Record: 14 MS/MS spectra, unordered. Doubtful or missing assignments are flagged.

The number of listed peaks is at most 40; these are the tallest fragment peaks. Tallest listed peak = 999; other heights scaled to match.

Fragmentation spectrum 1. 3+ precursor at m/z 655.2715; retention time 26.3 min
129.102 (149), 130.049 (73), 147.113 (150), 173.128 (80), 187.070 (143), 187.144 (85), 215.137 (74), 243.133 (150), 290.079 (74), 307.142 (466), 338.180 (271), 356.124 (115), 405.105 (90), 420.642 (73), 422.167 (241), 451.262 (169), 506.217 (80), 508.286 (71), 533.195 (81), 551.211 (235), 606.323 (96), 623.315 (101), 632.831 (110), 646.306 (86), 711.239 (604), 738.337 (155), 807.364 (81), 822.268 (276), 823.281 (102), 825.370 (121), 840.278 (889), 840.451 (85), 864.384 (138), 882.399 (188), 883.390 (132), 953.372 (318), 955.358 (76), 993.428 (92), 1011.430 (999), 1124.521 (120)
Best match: SLHIGDDSGEIEC(cam)EDC(cam)K
Probability: 99%
Labelled peaks:
- y1-H2O+, 129.102
- y1+, 147.113
- a2+, 173.128
- int. GE, 187.070
- int. EI-CO, 215.137
- int. EI, 243.133
- int. EC(cam), 290.079
- y2+, 307.142
- b3+, 338.180
- y5++, 356.124
- int. C(cam)ED, 405.105
- y6++, 420.642
- y3+, 422.167
- b4+, 451.262
- b10++, 506.217
- b5+, 508.286
- y4-H2O+, 533.195
- y4+, 551.211
- b6+, 623.315
- y5+, 711.239
- b7+, 738.337
- b8-H2O+, 807.364
- y6-H2O+, 822.268
- b8+, 825.370
- y6+, 840.278
- b9-H2O+, 864.384
- b9+, 882.399
- y7+, 953.372
- b10-H2O+, 993.428
- b10+, 1011.430
- b11+, 1124.521

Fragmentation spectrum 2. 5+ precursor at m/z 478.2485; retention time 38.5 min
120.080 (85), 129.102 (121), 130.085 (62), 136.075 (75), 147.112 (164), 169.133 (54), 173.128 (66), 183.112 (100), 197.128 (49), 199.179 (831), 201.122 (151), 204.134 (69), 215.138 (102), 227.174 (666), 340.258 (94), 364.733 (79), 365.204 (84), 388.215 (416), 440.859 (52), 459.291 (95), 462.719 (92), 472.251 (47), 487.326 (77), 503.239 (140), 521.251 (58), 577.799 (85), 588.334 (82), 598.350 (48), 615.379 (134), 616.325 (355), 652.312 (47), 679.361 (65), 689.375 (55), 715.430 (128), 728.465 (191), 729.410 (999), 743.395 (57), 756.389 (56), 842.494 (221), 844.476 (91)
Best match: KHGGLGEMNIPVLADTNHQISR
Probability: 60%
Next best: none of these, 40%
Labelled peaks:
- b9++, 462.719
- y9++, 521.251
- y10++, 577.799
- b7+, 679.361

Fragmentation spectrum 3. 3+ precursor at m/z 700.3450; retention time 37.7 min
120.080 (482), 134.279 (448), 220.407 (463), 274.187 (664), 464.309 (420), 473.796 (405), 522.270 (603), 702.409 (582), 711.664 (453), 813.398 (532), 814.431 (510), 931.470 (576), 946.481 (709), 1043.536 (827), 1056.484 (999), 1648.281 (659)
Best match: LDRGEIEQDPDESIIDVR
Probability: 90%
Labelled peaks:
- y2+, 274.187
- y9++, 522.270
- y6+, 702.409
- b7+, 813.398
- y7-NH3+, 814.431
- y8+, 946.481
- y9+, 1043.536
- b9+, 1056.484

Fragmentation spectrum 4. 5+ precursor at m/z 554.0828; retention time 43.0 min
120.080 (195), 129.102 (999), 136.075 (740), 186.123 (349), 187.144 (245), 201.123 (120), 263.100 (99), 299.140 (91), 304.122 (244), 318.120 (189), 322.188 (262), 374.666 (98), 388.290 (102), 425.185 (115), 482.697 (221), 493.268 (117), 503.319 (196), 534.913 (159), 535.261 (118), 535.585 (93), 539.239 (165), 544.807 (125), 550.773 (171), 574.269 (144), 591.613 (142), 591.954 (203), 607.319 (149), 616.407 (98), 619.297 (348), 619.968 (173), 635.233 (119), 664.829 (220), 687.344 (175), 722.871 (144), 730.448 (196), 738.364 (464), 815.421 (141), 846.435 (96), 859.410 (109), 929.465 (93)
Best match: HAEC(cam)HLTDILSTHSLGTYNLDLKK
Probability: 90%
Labelled peaks:
- y1-H2O+, 129.102
- Y immonium, 136.075
- b5++, 318.120
- b6++, 374.666
- y3+, 388.290
- b7++, 425.185
- b8++, 482.697
- y4+, 503.319
- b14+++, 534.913
- b9++, 539.239
- b16+++, 591.613
- y5+, 616.407
- b5+, 635.233
- y6+, 730.448

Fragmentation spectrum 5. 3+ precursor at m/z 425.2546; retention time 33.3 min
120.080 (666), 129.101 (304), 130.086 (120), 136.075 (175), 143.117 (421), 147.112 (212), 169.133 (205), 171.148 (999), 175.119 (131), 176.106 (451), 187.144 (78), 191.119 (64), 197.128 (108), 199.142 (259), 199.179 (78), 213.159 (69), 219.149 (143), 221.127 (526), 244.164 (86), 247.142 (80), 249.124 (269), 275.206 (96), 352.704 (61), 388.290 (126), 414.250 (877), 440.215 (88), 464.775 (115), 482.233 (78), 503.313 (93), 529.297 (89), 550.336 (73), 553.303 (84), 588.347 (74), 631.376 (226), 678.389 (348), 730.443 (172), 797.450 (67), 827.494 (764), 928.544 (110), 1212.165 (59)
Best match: VVFTPVQDLKK
Probability: 99%
Labelled peaks:
- F immonium, 120.080
- y1-H2O+, 129.101
- y1-NH3+, 130.086
- y1+, 147.112
- int. PV-CO, 169.133
- a2+, 171.148
- int. PV, 197.128
- b2+, 199.142
- int. VF-CO, 219.149
- int. FT-CO, 221.127
- int. VF, 247.142
- int. FT, 249.124
- y2+, 275.206
- y3+, 388.290
- y7++, 414.250
- int. PVQD, 440.215
- y8++, 464.775
- y4+, 503.313
- y5+, 631.376
- y6+, 730.443
- y7+, 827.494
- y8+, 928.544

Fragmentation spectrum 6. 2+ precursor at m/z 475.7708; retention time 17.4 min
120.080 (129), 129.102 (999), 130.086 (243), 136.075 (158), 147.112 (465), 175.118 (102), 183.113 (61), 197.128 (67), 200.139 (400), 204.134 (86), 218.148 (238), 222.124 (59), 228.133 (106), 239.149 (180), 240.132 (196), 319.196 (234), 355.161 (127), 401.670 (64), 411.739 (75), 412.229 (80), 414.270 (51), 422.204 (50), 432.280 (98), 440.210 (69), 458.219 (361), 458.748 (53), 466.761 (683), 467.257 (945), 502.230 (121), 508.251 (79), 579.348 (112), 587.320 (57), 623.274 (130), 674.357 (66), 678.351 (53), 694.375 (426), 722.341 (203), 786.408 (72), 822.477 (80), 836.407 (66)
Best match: QKDFLTAK
Probability: 99%
Labelled peaks:
- F immonium, 120.080
- y1-H2O+, 129.102
- y1-NH3+, 130.086
- y1+, 147.112
- y2-H2O+, 200.139
- y2+, 218.148
- b2-H2O+, 239.149
- b2-NH3+, 240.132
- y3+, 319.196
- b3-NH3+, 355.161
- y7++, 411.739
- y4-H2O+, 414.270
- y4+, 432.280
- precursor-H2O++, 466.761
- precursor-NH3++, 467.257
- b4-NH3+, 502.230
- y5+, 579.348
- y6+, 694.375
- b7-H2O+, 786.408

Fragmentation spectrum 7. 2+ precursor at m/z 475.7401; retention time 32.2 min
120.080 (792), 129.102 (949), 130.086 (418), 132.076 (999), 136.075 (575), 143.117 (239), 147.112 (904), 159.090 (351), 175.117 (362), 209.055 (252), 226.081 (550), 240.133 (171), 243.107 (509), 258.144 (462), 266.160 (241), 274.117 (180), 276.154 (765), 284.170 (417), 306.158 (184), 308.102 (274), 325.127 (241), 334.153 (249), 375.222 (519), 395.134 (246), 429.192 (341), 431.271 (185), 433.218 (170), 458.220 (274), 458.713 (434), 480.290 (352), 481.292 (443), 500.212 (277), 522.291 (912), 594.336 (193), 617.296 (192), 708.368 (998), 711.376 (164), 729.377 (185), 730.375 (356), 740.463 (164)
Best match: NQWFVEK
Probability: 99%
Labelled peaks:
- F immonium, 120.080
- y1-H2O+, 129.102
- y1-NH3+, 130.086
- y1+, 147.112
- W immonium, 159.090
- b2-NH3+, 226.081
- b2+, 243.107
- y2-H2O+, 258.144
- y2+, 276.154
- int. WF-CO, 306.158
- int. WF, 334.153
- y3+, 375.222
- int. WFV, 433.218
- y4+, 522.291
- y5+, 708.368

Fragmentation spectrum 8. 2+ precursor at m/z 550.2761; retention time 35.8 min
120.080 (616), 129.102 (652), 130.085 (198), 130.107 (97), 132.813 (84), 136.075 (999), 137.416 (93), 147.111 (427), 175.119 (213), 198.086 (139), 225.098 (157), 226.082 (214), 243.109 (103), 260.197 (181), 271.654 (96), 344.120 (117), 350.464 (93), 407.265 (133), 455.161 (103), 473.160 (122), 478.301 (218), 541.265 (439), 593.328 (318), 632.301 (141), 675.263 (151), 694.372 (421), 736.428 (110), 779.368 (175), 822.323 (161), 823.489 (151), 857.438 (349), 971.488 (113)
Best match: QNYTDAFLK
Probability: 99%
Labelled peaks:
- F immonium, 120.080
- y1-H2O+, 129.102
- y1-NH3+, 130.085
- y1-H2O+ 13C, 130.107
- Y immonium, 136.075
- y1+, 147.111
- b2-H2O+, 225.098
- b2-NH3+, 226.082
- b2+, 243.109
- y2+, 260.197
- y3+, 407.265
- y4+, 478.301
- precursor-H2O++, 541.265
- y5+, 593.328
- y6+, 694.372
- y7+, 857.438
- y8+, 971.488

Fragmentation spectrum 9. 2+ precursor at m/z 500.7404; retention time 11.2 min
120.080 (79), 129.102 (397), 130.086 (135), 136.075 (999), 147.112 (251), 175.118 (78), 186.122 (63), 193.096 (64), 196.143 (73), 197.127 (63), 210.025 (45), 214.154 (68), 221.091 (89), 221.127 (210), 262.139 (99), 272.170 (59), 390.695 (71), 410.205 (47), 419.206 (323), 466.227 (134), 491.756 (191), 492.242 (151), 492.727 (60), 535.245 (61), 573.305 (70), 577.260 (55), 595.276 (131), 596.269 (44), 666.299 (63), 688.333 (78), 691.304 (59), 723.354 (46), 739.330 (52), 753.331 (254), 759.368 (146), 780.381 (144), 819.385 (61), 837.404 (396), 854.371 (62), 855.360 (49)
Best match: YGGKEGFDK
Probability: 99%
Labelled peaks:
- F immonium, 120.080
- y1-H2O+, 129.102
- y1-NH3+, 130.086
- Y immonium, 136.075
- y1+, 147.112
- int. GK, 186.122
- a2+, 193.096
- b2+, 221.091
- y2+, 262.139
- y7++, 390.695
- y8-H2O++, 410.205
- y8++, 419.206
- y4+, 466.227
- b5+, 535.245
- y5-H2O+, 577.260
- y5+, 595.276
- y6+, 723.354
- b7+, 739.330
- y7+, 780.381
- y8-H2O+, 819.385
- y8+, 837.404
- b8+, 854.371

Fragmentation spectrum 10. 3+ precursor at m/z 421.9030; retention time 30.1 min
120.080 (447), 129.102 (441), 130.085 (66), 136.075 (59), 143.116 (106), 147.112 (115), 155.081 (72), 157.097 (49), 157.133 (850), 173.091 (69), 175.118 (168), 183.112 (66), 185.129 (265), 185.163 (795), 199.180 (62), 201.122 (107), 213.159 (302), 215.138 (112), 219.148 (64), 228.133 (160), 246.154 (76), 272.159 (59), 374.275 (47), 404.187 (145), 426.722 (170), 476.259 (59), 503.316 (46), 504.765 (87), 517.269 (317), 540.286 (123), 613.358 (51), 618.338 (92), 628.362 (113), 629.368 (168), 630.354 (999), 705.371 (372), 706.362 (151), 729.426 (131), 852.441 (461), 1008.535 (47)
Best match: ALAGVFSDEKVK
Probability: 99%
Labelled peaks:
- F immonium, 120.080
- y1-H2O+, 129.102
- y1-NH3+, 130.085
- y1+, 147.112
- int. GV, 157.097
- a2+, 157.133
- b2+, 185.129
- int. AGV, 228.133
- y3+, 374.275
- y7++, 426.722
- y8++, 476.259
- y4+, 503.316
- y9++, 504.765
- y10++, 540.286
- y5+, 618.338
- y6+, 705.371
- y7+, 852.441
- y9+, 1008.535

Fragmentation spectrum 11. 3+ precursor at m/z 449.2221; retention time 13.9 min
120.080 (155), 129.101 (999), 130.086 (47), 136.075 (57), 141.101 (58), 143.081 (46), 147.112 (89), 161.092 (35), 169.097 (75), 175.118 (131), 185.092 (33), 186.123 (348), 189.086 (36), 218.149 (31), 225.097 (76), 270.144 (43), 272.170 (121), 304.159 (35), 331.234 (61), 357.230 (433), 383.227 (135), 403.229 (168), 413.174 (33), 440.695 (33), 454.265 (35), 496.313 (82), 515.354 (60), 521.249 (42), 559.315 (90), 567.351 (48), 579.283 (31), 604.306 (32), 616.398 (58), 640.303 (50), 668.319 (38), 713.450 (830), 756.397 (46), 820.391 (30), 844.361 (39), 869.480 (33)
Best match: STSHIGGM(ox)GVVER
Probability: 90%
Labelled peaks:
- a2+, 161.092
- y1+, 175.118
- b2+, 189.086
- y2+, 304.159
- y3+, 403.229
- b4+, 413.174
- y5+, 559.315
- y11++, 579.283
- b7+, 640.303
- y8-CH4SO+, 756.397
- y8+, 820.391
- b9+, 844.361
- y9-CH4SO+, 869.480

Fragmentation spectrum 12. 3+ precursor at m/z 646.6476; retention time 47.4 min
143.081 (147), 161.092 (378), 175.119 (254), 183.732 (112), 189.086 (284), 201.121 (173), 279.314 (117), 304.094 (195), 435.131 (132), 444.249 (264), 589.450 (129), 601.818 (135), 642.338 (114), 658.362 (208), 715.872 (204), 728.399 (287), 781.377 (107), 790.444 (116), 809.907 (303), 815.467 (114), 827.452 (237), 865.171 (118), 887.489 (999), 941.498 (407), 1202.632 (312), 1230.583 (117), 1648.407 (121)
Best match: TSMGMDISDLDLENIKR
Probability: 90%
Labelled peaks:
- a2+, 161.092
- y1+, 175.119
- b2+, 189.086
- int. IS, 201.121
- int. GMD, 304.094
- int. MGMD, 435.131
- y7++, 444.249
- y10++, 601.818
- y11++, 658.362
- y12++, 715.872
- y14++, 809.907
- y7+, 887.489
- y10+, 1202.632

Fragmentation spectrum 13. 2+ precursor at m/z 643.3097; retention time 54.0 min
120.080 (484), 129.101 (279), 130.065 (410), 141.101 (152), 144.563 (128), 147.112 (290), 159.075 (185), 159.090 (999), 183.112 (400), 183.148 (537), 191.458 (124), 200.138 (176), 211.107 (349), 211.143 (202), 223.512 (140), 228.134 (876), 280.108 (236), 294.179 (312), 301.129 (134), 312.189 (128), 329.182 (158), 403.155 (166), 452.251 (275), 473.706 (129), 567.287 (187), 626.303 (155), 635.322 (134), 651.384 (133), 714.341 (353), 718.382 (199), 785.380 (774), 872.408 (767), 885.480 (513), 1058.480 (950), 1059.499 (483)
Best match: LNWSAFDSAFK
Probability: 90%
Labelled peaks:
- F immonium, 120.080
- y1-H2O+, 129.101
- y1+, 147.112
- int. SA, 159.075
- W immonium, 159.090
- a2+, 200.138
- b2-NH3+, 211.107
- b2+, 228.134
- y2+, 294.179
- int. NW, 301.129
- y4+, 452.251
- y5+, 567.287
- y6+, 714.341
- y7+, 785.380
- y8+, 872.408
- y9+, 1058.480

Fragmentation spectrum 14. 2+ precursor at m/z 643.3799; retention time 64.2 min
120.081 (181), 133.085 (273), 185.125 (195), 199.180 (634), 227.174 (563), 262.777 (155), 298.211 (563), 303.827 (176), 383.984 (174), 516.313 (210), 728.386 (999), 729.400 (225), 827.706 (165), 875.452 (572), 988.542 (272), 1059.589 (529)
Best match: LLALFPDDLLR
Probability: 99%
Labelled peaks:
- F immonium, 120.081
- a2+, 199.180
- b2+, 227.174
- b3+, 298.211
- y4+, 516.313
- y6+, 728.386
- y7+, 875.452
- y8+, 988.542
- y9+, 1059.589

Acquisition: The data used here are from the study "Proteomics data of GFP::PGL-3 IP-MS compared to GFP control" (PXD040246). The sample derives from Caenorhabditis elegans. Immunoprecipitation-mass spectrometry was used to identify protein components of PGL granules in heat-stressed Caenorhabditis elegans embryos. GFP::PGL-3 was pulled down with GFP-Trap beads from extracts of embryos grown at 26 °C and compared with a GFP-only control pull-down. The peptides come from proteins digested with trypsin. Tandem mass spectra were obtained on Orbitrap Exploris 480 by means of HCD fragmentation.